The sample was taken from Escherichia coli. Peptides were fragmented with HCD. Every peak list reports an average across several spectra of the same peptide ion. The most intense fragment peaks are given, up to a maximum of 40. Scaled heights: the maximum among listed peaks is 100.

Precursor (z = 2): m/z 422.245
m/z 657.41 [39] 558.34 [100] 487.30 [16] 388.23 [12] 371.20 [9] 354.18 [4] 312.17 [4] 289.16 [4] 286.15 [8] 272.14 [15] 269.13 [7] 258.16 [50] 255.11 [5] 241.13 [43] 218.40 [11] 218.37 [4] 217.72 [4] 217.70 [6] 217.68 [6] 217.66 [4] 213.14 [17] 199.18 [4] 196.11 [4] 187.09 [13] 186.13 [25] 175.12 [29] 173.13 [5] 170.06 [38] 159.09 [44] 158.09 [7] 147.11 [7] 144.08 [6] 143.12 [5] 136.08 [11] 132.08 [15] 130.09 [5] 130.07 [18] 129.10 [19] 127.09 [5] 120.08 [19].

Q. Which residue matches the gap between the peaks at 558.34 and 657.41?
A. Subtraction gives 99.07, which matches the residue mass of valine (V) (99.07).

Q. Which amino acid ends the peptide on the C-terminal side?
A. Arginine (R)

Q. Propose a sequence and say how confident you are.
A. WVAVVNR
Confidence in the match: firm, 99%

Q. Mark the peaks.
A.
- 158.09: y1-NH3
- 159.09: W immonium
- 175.12: y1
- 258.16: a2
- 272.14: y2-NH3
- 286.15: b2
- 289.16: y2
- 371.20: y3-NH3
- 388.23: y3
- 487.30: y4
- 558.34: y5
- 657.41: y6

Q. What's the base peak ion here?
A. The signal at m/z 558.34 corresponds to y5, namely the last 5 residues (AVVNR), charge 1+.

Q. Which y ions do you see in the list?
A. y1, y2, y3, y4, y5 and y6.